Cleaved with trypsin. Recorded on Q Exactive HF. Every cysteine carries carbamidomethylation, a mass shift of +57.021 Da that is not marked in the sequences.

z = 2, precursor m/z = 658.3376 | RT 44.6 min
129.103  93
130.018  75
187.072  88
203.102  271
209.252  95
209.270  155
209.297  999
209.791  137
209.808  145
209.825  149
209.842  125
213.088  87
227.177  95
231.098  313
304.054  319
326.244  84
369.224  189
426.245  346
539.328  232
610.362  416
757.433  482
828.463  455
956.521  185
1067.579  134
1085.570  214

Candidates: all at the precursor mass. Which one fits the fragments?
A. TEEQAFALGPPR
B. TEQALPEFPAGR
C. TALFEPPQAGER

Choice A, TEEQAFALGPPR.

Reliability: confident, 99%
Ions assigned: y7 (757.433); y8 (828.463); y6 (610.362); y4 (426.245); b2 (231.098); a2 (203.102); y5 (539.328); y10 (1085.570); y3 (369.224); y9 (956.521); b2-H2O (213.088)